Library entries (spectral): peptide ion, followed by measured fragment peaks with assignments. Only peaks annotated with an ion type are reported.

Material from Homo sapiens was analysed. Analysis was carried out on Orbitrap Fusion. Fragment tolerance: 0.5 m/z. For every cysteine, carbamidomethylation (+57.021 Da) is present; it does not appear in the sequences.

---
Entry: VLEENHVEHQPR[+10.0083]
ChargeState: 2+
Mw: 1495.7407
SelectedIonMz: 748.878
msms:
  - [185.05, 56, "y1"]
  - [213.11, 35, "b2"]
  - [282.15, 67, "y2"]
  - [342.22, 22, "b3"]
  - [410.17, 20, "y3"]
  - [456.58, 15, "y7^2"]
  - [547.16, 77, "y4"]
  - [578.30, 20, "y9^2"]
  - [642.71, 88, "y10^2"]
  - [676.26, 100, "y5"]
  - [677.21, 33, "y5 13C"]
  - [694.28, 17, "a6"]
  - [699.46, 36, "y11^2"]
  - [705.20, 24, "b6-NH3"]
  - [722.22, 23, "b6"]
  - [740.11, 55, "p-H2O^2"]
  - [775.33, 85, "y6"]
  - [776.36, 48, "y6 13C"]
  - [912.47, 47, "y7"]
  - [913.45, 17, "y7 13C"]
  - [950.39, 19, "b8"]
  - [1026.44, 32, "y8"]
  - [1284.57, 26, "y10"]
  - [1285.57, 26, "y10 13C"]
Confidence in the match: 0.99

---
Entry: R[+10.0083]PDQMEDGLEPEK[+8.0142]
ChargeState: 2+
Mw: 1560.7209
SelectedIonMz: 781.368
msms:
  - [137.13, 38, "y1-H2O"]
  - [155.10, 39, "y1"]
  - [247.15, 12, "b2-NH3"]
  - [266.10, 17, "y2-H2O"]
  - [284.11, 23, "y2"]
  - [379.20, 28, "b3"]
  - [381.19, 98, "y3"]
  - [382.22, 12, "y3 13C"]
  - [398.20, 17, "y7^2"]
  - [492.19, 19, "y4-H2O"]
  - [680.31, 11, "y6"]
  - [772.48, 31, "p-H2O^2"]
  - [882.29, 34, "b7"]
  - [883.33, 16, "b7 13C"]
  - [939.36, 26, "b8"]
  - [1024.47, 19, "a9"]
  - [1052.40, 27, "b9"]
  - [1053.36, 12, "b9 13C"]
  - [1163.47, 19, "b10-H2O"]
  - [1181.41, 100, "b10"]
  - [1182.41, 60, "b10 13C"]
  - [1183.48, 14, "y10"]
Confidence in the match: 0.99

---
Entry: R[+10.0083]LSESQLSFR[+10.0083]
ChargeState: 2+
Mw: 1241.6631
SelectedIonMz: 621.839
msms:
  - [120.08, 35, "immonium F"]
  - [167.07, 24, "y1-H2O"]
  - [185.12, 54, "y1"]
  - [252.12, 7, "a2"]
  - [314.16, 17, "y2-H2O"]
  - [332.21, 7, "y2"]
  - [401.17, 10, "y3-H2O"]
  - [496.28, 11, "b4"]
  - [583.21, 9, "b5"]
  - [612.71, 100, "p-H2O^2"]
  - [693.33, 8, "b6-H2O"]
  - [711.36, 24, "b6"]
  - [712.28, 7, "b6 13C"]
  - [747.39, 18, "y6"]
  - [824.37, 13, "b7"]
  - [876.45, 9, "y7"]
  - [883.43, 8, "a8"]
  - [893.40, 11, "b8-H2O"]
  - [911.43, 18, "b8"]
  - [912.43, 10, "b8 13C"]
  - [963.41, 24, "y8"]
  - [964.41, 14, "y8 13C"]
  - [1030.48, 19, "a9"]
  - [1058.45, 12, "b9"]
  - [1076.52, 28, "y9"]
  - [1077.45, 17, "y9 13C"]
Confidence in the match: 0.99

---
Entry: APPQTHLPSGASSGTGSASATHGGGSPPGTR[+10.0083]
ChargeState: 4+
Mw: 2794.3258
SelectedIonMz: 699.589
msms:
  - [169.06, 34, "b2"]
  - [185.09, 15, "y1"]
  - [440.22, 12, "y4"]
  - [466.76, 28, "y10^2"]
  - [493.99, 28, "b10^2"]
  - [517.30, 16, "y11^2"]
  - [537.28, 48, "y5"]
  - [596.47, 23, "y13^2"]
  - [632.33, 15, "b6"]
  - [684.49, 23, "y24^3"]
  - [703.89, 54, "y16^2"]
  - [738.33, 26, "y8"]
  - [745.40, 27, "b7"]
  - [746.43, 13, "b7 13C"]
  - [754.43, 26, "y17^2"]
  - [773.98, 17, "y18-H2O^2"]
  - [783.05, 54, "y18^2"]
  - [795.35, 87, "y9"]
  - [796.33, 30, "y9 13C"]
  - [817.45, 11, "y19-H2O^2"]
  - [826.53, 32, "y19^2"]
  - [869.81, 24, "y20^2"]
  - [871.10, 34, "b30^3"]
  - [876.52, 62, "y29^3"]
  - [932.40, 43, "y10"]
  - [977.59, 21, "y23^2"]
  - [1026.07, 100, "y24^2"]
  - [1033.43, 32, "y11"]
  - [1104.49, 16, "y12"]
  - [1191.49, 16, "y13"]
  - [1192.49, 13, "y13 13C"]
Confidence in the match: 0.99

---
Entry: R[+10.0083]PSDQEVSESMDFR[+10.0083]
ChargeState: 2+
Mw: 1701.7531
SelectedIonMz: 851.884
msms:
  - [167.10, 9, "y1-H2O"]
  - [185.12, 14, "y1"]
  - [264.19, 4, "b2"]
  - [314.19, 8, "y2-H2O"]
  - [332.21, 100, "y2"]
  - [351.13, 4, "b3"]
  - [429.17, 4, "y3-H2O"]
  - [448.14, 6, "b4-H2O"]
  - [466.24, 29, "b4"]
  - [467.21, 5, "b4 13C"]
  - [628.92, 9, "b11^2"]
  - [648.23, 4, "y5-NH3"]
  - [665.30, 6, "y5"]
  - [723.35, 4, "b6"]
  - [822.39, 6, "b7"]
  - [843.07, 45, "p-H2O^2"]
  - [863.36, 4, "y7-H2O"]
  - [980.37, 4, "y8"]
  - [1038.42, 6, "b9"]
  - [1039.44, 3, "b9 13C"]
  - [1220.47, 4, "y10-NH3"]
  - [1237.48, 11, "y10"]
  - [1238.47, 11, "b11-H2O"]
  - [1256.47, 3, "b11"]
  - [1353.46, 13, "b12-H2O"]
  - [1354.48, 13, "b12-H2O 13C"]
  - [1371.51, 41, "b12"]
  - [1372.50, 41, "b12 13C"]
  - [1536.53, 4, "y13"]
  - [1537.51, 4, "y13 13C"]
Confidence in the match: 0.99